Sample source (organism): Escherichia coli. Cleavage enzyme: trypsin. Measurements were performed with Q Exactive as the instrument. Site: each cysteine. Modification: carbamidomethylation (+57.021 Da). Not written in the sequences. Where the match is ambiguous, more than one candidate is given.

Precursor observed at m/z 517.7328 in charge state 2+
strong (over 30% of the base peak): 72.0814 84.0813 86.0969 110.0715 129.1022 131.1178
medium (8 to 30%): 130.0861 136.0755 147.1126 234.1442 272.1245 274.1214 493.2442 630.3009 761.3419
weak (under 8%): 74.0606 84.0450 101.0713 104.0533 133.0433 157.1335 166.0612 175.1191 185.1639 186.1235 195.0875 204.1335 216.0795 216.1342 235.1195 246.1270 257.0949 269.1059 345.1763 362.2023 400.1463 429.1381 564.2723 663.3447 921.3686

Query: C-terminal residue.
K, lysine.

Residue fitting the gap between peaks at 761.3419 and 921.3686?
The observed gap, 160.0267, agrees with the residue mass of cysteine (C) with carbamidomethylation, 160.0306.

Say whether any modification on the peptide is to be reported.
Nope.

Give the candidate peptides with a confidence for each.
LCMHMQSK (prob. 99%)

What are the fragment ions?
86.0969 -> immonium L/I, 110.0715 -> immonium H, 129.1022 -> y(1)-H2O, 84.0813 -> immonium K-NH3, 147.1126 -> y(1), 761.3419 -> y(6), 274.1214 -> b(2), 234.1442 -> y(2), 130.0861 -> y(1)-NH3, 630.3009 -> y(5), 493.2442 -> y(4), 269.1059 -> int(MH), 104.0533 -> immonium M, 246.1270 -> a(2), 84.0450 -> immonium Q-NH3, 921.3686 -> y(7), 101.0713 -> immonium Q, 133.0433 -> immonium C(cam), 362.2023 -> y(3), 429.1381 -> int(CMH), 345.1763 -> y(3)-NH3, 400.1463 -> int(MHM), 216.1342 -> y(2)-H2O

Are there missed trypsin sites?
Count: 0.

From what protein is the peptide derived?
Transcriptional repressor MprA (mprA, P0ACS1), residues 32 to 39.

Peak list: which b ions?
b2.

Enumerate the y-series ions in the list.
y1, y2, y3, y4, y5, y6 and y7.